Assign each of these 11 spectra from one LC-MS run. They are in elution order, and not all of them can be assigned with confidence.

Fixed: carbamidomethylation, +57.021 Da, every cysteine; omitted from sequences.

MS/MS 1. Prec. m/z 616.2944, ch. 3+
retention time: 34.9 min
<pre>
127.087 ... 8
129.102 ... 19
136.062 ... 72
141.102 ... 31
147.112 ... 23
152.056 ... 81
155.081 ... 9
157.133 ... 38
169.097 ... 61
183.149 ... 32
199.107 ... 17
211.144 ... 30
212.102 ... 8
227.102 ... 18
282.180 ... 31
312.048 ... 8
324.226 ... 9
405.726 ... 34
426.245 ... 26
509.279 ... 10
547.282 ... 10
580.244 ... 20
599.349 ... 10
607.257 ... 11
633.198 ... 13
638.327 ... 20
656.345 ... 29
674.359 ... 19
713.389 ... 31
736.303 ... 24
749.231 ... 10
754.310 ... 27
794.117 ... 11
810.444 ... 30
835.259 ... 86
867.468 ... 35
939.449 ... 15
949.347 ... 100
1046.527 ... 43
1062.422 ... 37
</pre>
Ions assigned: 147.112 is y1; 599.349 is y5; 713.389 is y7; 810.444 is y8; 405.726 is y8²⁺; 867.468 is y9; 547.282 is y11²⁺; 754.310 is b6; 129.102 is y1-H2O; 426.245 is b4-H3PO4; 607.257 is b5-H2O; 736.303 is b6-H2O; 939.449 is b9-H3PO4; 212.102 is int. GPG
Assignment: RSS(+79.97)ITEPEGPGGPNIQK (prob. 50%); alternatively RS(+79.97)SITEPEGPGGPNIQK (prob. 40%)
The doubt is over which residue is modified.
Taxon: Homo sapiens

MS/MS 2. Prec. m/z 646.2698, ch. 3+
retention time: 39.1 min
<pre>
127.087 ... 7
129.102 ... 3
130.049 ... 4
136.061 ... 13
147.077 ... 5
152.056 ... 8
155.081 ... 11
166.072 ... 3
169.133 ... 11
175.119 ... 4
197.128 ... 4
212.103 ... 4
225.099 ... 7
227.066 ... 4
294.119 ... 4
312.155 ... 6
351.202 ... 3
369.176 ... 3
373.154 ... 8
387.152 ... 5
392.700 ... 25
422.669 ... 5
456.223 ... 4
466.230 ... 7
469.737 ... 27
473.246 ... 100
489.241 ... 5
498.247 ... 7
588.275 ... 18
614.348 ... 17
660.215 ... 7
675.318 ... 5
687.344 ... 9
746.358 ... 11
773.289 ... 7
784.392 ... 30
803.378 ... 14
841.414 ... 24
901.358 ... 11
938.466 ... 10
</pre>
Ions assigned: 175.119 is y1; 473.246 is y4; 588.275 is y5; 687.344 is y6; 784.392 is y7; 392.700 is y7²⁺; 841.414 is y8; 938.466 is y9; 469.737 is y9²⁺; 498.247 is y10²⁺; 225.099 is b2; 456.223 is y4-NH3; 489.241 is y10-H2O²⁺; 294.119 is b3-H3PO4; 660.215 is b6-H3PO4; 773.289 is b7-H3PO4; 387.152 is b7-H3PO4²⁺; 422.669 is b8-H3PO4²⁺; 901.358 is b9-H3PO4; 127.087 is int. GP-CO; 155.081 is int. GP; 169.133 is int. PV-CO; 197.128 is int. PV; 212.103 is int. GPG; 312.155 is int. PVD; 351.202 is int. PGPV; 369.176 is int. GPVD; 466.230 is int. PGPVD
Assignment: SHS(+79.97)QAS(+79.97)LAGPGPVDPSNR (prob. 90%); alternatively S(+79.97)HSQAS(+79.97)LAGPGPVDPSNR (prob. 10%)
The doubt is over which residue is modified.
Calculated monoisotopic mass: 1935.7877 Da; Precursor mass error: -0.1 ppm; Taxon: Homo sapiens

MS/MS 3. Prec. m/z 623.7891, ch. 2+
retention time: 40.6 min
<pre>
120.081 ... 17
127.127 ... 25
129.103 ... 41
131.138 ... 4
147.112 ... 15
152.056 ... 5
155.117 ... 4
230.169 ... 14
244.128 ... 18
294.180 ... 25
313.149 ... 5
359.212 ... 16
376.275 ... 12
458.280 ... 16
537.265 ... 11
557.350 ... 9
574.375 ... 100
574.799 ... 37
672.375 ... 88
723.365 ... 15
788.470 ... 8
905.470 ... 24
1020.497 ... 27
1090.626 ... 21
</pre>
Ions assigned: 147.112 is y1; 294.180 is y2; 537.265 is y4; 723.365 is y6; 244.128 is b2; 129.103 is y1-H2O; 905.470 is y8-H3PO4; 1020.497 is y9-H3PO4; 313.149 is b3-H3PO4; 574.799 is p-H3PO4²⁺; 120.081 is imm. F
Assignment: KDS(+79.97)LSVNEFK (prob. 95%)
Calculated monoisotopic mass: 1245.5642 Da; Precursor mass error: -0.5 ppm; Taxon: Homo sapiens

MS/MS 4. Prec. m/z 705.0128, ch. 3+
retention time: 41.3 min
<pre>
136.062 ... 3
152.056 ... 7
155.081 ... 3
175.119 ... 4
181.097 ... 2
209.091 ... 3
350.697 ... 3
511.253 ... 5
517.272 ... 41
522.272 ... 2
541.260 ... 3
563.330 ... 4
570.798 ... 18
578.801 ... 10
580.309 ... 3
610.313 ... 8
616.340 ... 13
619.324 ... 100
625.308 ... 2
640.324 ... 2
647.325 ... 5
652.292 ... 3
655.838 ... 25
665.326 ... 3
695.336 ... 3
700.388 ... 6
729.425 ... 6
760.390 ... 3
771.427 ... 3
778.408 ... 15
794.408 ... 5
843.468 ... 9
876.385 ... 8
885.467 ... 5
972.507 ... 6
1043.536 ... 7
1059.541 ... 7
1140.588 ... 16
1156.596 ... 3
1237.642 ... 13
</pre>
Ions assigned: 175.119 is y1; 563.330 is y4; 700.388 is y5; 350.697 is y5²⁺; 771.427 is y6; 885.467 is y7; 1043.536 is y9; 522.272 is y9²⁺; 1140.588 is y10; 570.798 is y10²⁺; 1237.642 is y11; 619.324 is y11²⁺; 876.385 is b8; 610.313 is y11-H2O²⁺; 181.097 is b2-H3PO4; 511.253 is b5-H3PO4; 665.326 is b7-H3PO4; 778.408 is b8-H3PO4; 972.507 is b10-H3PO4; 1059.541 is b11-H3PO4; 155.081 is int. PG
Assignment: T(+79.97)PKDSPGIPPSANAHQLFR (prob. 70%); alternatively TPKDS(+79.97)PGIPPSANAHQLFR (prob. 30%)
The doubt is over which residue is modified.
Taxon: Homo sapiens

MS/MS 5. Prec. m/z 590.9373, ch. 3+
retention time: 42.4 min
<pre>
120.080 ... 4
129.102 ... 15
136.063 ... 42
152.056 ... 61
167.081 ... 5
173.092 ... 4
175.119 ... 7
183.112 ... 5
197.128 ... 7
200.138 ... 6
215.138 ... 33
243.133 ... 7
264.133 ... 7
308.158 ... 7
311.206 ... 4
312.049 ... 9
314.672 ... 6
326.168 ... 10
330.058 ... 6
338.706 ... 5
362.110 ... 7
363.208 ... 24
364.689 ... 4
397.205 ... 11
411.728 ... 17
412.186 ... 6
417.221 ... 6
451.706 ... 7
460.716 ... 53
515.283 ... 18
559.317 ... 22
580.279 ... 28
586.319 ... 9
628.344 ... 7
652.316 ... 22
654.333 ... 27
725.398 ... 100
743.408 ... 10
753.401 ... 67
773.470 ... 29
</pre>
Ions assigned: 175.119 is y1; 559.317 is y5; 412.186 is y7²⁺; 460.716 is y8²⁺; 417.221 is b3; 628.344 is y6-H3PO4; 314.672 is y6-H3PO4²⁺; 725.398 is y7-H3PO4; 411.728 is y8-H3PO4²⁺; 451.706 is y8-H2O²⁺; 580.279 is y11-H3PO4²⁺; 654.333 is b6-H3PO4; 753.401 is b7-H3PO4; 197.128 is int. VP; 362.110 is int. PPS(+79.97)
Assignment: YPRPAS(+79.97)VPPS(+79.97)PSLSR (prob. 98%)
Calculated monoisotopic mass: 1769.7903 Da; Precursor mass error: -0.1 ppm; Taxon: Homo sapiens

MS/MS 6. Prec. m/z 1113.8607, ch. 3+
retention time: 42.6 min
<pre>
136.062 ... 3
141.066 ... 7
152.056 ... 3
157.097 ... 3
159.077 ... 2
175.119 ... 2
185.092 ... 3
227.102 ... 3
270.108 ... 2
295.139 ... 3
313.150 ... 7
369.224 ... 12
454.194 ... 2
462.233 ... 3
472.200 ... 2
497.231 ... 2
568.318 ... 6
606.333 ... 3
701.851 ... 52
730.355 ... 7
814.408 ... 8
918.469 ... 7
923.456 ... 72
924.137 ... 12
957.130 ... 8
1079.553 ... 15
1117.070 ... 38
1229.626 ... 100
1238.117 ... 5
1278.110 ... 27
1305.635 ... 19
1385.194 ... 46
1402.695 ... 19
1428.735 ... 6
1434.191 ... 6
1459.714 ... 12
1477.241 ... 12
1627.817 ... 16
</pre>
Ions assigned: 175.119 is y1; 369.224 is y3; 568.318 is y5; 923.456 is y8; 462.233 is y8²⁺; 1079.553 is y10; 1305.635 is y12; 1402.695 is y13; 701.851 is y13²⁺; 1459.714 is y14; 730.355 is y14²⁺; 1627.817 is y16; 814.408 is y16²⁺; 159.077 is b2; 472.200 is b5; 1117.070 is y22-H3PO4²⁺; 1229.626 is y24-H3PO4²⁺; 141.066 is b2-H2O; 270.108 is b3-H2O; 454.194 is b5-H2O; 157.097 is int. GV; 185.092 is int. PS; 227.102 is int. EP; 295.139 is int. QPS-H2O; 313.150 is int. QPS
Assignment: GTEPSPGGTPQPSRPVS(+79.97)PAGPPEGVPEEAQPPR (prob. 70%); alternatively GTEPSPGGTPQPS(+79.97)RPVSPAGPPEGVPEEAQPPR (prob. 20%)
The doubt is over which residue is modified.
Taxon: Homo sapiens

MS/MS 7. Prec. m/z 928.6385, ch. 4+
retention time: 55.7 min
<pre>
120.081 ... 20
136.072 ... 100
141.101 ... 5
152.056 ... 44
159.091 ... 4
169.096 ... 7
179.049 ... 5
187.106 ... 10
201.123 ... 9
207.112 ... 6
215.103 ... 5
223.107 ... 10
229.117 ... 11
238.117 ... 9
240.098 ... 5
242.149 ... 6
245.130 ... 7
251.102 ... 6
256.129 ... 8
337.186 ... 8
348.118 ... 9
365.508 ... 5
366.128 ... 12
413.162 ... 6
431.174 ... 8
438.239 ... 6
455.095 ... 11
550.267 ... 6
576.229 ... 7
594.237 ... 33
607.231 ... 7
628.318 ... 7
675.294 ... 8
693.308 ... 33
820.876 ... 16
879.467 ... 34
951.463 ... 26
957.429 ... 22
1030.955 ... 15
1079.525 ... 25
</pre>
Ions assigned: 251.102 is b2; 366.128 is b3; 594.237 is b5; 693.308 is b6; 628.318 is y5-H3PO4; 348.118 is b3-H2O; 576.229 is b5-H2O; 675.294 is b6-H2O; 223.107 is a2; 431.174 is int. SDVE; 120.081 is imm. F
Assignment: YSDVEVPAS(+79.97)VTGYSFASDGDSGTCSPLRHS(+79.97)FQK (prob. 5%); alternatively YSDVEVPASVTGYS(+79.97)FASDGDSGTCSPLRHS(+79.97)FQK (prob. 5%); alternatively YSDVEVPASVTGYSFAS(+79.97)DGDSGTCSPLRHS(+79.97)FQK (prob. 5%); alternatively YSDVEVPASVTGYSFASDGDSGTCS(+79.97)PLRHS(+79.97)FQK (prob. 5%)
The doubt is over which residue is modified.

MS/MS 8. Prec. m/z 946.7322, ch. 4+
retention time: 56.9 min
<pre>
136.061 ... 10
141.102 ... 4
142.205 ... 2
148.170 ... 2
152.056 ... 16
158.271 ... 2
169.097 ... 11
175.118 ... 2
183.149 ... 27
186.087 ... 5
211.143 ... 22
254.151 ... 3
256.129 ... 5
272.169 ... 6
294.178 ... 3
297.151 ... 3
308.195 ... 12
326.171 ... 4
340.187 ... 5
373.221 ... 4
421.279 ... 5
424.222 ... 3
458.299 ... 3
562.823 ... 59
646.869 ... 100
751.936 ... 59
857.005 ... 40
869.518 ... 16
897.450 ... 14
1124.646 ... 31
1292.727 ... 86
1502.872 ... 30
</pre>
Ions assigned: 458.299 is y4; 869.518 is y8; 1124.646 is y11; 562.823 is y11²⁺; 1292.727 is y13; 646.869 is y13²⁺; 1502.872 is y15; 751.936 is y15²⁺; 857.005 is y17²⁺; 141.102 is int. PA-CO; 169.097 is int. PA; 183.149 is int. PL-CO; 186.087 is int. GQ; 211.143 is int. PL; 254.151 is int. GPV; 256.129 is int. PSA; 308.195 is int. PIP; 326.171 is int. PLD; 340.187 is int. LEP; 421.279 is int. PIPI; 424.222 is int. PAPAS
Assignment: GSNPLDGRDS(+79.97)PSAGGPVGQLEPIPIPAPASPGTRPTLK (prob. 45%); alternatively GS(+79.97)NPLDGRDSPSAGGPVGQLEPIPIPAPASPGTRPTLK (prob. 10%); alternatively GSNPLDGRDSPS(+79.97)AGGPVGQLEPIPIPAPASPGTRPTLK (prob. 5%)
The doubt is over which residue is modified.

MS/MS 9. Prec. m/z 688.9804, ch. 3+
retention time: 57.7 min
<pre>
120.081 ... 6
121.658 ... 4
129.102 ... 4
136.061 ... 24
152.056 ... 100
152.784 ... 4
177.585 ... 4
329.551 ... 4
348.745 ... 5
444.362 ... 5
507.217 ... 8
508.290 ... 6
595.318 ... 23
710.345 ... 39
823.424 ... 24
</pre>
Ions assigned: 508.290 is y4; 595.318 is y5; 710.345 is y6; 823.424 is y7; 120.081 is imm. F
Assignment: S(+79.97)SISSHESFSILDSGIYR (prob. 10%); alternatively SS(+79.97)ISSHESFSILDSGIYR (prob. 10%); alternatively SSIS(+79.97)SHESFSILDSGIYR (prob. 10%); alternatively SSISSHES(+79.97)FSILDSGIYR (prob. 10%)
The doubt is over which residue is modified.

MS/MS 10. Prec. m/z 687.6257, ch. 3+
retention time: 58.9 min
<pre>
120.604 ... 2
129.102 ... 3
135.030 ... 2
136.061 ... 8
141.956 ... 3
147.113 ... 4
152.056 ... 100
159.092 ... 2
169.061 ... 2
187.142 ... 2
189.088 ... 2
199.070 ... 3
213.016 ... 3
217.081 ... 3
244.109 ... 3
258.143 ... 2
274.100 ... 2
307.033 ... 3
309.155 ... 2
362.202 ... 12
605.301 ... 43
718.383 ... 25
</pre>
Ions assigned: 147.113 is y1; 362.202 is y3; 605.301 is y5; 718.383 is y6; 217.081 is b2; 129.102 is y1-H2O; 258.143 is y2-NH3; 199.070 is b2-H2O; 189.088 is a2; 244.109 is int. GW; 274.100 is int. SEG; 159.092 is imm. W
Assignment: DTQS(+79.97)PSTCSEGLLGWSQK (prob. 65%); alternatively DTQSPSTCS(+79.97)EGLLGWSQK (prob. 10%); alternatively DTQSPS(+79.97)TCSEGLLGWSQK (prob. 10%); alternatively DTQSPST(+79.97)CSEGLLGWSQK (prob. 5%)
The doubt is over which residue is modified.
Taxon: Homo sapiens

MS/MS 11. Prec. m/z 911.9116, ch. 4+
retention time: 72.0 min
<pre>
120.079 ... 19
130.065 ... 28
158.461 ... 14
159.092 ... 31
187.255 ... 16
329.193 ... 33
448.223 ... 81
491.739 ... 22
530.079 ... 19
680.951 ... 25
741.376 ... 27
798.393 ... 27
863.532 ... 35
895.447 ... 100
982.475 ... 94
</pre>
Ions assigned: 329.193 is y3; 741.376 is y6; 798.393 is y7; 895.447 is y8; 448.223 is y8²⁺; 982.475 is y9; 491.739 is y9²⁺; 159.092 is imm. W
Assignment: ESLPTS(+79.97)PPWT(+79.97)PGASRPPSSLDGWVSPGPWEPGR (prob. 10%); alternatively ESLPTS(+79.97)PPWTPGASRPPSS(+79.97)LDGWVSPGPWEPGR (prob. 5%); alternatively ESLPTS(+79.97)PPWTPGASRPPS(+79.97)SLDGWVSPGPWEPGR (prob. 5%); alternatively ESLPTS(+79.97)PPWTPGAS(+79.97)RPPSSLDGWVSPGPWEPGR (prob. 5%)
The doubt is over which residue is modified.

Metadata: In terms of species, the sample is from Homo sapiens. Sample details: material: cancer cell line. For digestion, trypsin was used. Tandem mass spectra were obtained on Q Exactive Plus.